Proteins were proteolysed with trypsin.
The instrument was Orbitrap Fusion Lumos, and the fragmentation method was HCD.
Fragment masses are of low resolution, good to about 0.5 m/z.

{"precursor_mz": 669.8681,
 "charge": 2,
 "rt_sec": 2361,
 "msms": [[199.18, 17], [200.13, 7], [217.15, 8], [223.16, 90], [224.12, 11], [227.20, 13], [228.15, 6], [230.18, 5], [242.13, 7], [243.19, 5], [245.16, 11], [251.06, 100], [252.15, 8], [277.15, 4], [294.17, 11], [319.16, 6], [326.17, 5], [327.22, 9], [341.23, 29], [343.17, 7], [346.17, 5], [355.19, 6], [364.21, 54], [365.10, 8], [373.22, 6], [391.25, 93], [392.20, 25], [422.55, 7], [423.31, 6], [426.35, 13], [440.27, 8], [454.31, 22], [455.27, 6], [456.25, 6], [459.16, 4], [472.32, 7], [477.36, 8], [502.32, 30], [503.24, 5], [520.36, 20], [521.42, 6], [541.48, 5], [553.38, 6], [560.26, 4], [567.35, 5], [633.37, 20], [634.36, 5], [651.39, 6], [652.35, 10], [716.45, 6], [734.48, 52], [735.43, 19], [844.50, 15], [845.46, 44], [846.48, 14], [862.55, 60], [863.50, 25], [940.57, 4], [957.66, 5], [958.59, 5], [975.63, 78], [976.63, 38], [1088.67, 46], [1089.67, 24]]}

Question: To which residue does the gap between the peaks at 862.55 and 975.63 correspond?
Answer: The spacing comes out at 113.08. That corresponds to leucine or isoleucine (L/I), residue mass 113.08.

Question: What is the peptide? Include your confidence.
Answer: SYLLQTLEPFK
Conf.: 99%

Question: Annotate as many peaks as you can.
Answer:
a2 223.16
b2 251.06
y2-NH3 277.15
y2 294.17
b3-H2O 346.17
b3 364.21
b3 M+1 365.10
y3-H2O 373.22
y3 391.25
y3 M+1 392.20
b4 477.36
y4-H2O 502.32
y4 520.36
y4 M+1 521.42
y5 633.37
y5 M+1 634.36
y6-H2O 716.45
y6 734.48
y6 M+1 735.43
y7-H2O 844.50
y7-NH3 845.46
y7-NH3 M+1 846.48
y7 862.55
y7 M+1 863.50
y8-H2O 957.66
y8-NH3 958.59
y8 975.63
y8 M+1 976.63
y9 1088.67
y9 M+1 1089.67

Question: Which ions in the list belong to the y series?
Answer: y2, y3, y4, y5, y6, y7, y8 and y9.

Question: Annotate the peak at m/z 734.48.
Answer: The peak at m/z 734.48 is the ion y6, which here means the last 6 residues (TLEPFK), charge 1+.

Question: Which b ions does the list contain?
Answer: b2, b3 and b4.